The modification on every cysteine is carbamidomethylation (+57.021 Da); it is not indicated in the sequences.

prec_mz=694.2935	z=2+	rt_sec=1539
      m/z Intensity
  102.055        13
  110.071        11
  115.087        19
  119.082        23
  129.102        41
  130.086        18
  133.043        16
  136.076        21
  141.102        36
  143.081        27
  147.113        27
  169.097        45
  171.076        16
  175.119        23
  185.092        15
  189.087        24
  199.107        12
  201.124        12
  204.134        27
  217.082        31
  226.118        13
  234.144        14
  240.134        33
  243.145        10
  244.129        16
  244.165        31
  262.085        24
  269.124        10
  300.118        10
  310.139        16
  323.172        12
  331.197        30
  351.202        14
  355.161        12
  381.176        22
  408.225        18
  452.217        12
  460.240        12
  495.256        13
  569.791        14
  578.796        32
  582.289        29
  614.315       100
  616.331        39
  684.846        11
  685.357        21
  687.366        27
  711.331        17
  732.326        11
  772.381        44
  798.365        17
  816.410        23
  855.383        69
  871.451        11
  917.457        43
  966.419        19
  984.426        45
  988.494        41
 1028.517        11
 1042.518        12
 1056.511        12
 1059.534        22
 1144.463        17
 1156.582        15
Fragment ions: 147.113: y1 +K, 204.134: y2 +G, 351.202: y3 +F, 408.225: y4 +G, 495.256: y5 +S, 582.289: y6 +S, 711.331: y7 +E, 798.365: y8 +S, 855.383: y9 +G, 984.426: y10 +E, 1144.463: y11 +C, 143.081: b2 +AA, 244.129: b3 +T, 129.102: y1-H2O, 130.086: y1-NH3, 966.419: y10-H2O, 226.118: b3-H2O, 115.087: a2, 102.055: immonium E, 133.043: immonium C(cam)
Candidates:
#1 AATCEGSESSGFGK (0.99)
Modifications: only the fixed ones | Elemental formula: C55H86N16O24S | Theoretical neutral mass: 1386.5722 Da | Precursor mass error: +0.2 ppm | Protein match: Centrosomal protein of 131 kDa (CEP131, Q9UPN4) | Protein positions: 215-228 | Taxon: Homo sapiens | Measured neutral mass: 1386.572 Da | Order taken from the database: none
Another precursor seems to contribute: ETPAATEAPSSTPK (2+, m/z 693.84): 244.165: y2, 616.331: y6, 687.366: y7, 816.410: y8, 917.457: y9, 988.494: y10, 1059.534: y11, 1156.582: y12

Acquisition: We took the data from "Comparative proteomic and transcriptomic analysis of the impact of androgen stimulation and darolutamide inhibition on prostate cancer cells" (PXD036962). The sample was prepared from Homo sapiens. Recorded for this sample: strain: VCaP; material: prostate cancer cell line. Digest: trypsin. Instrument: Q Exactive Plus, HCD.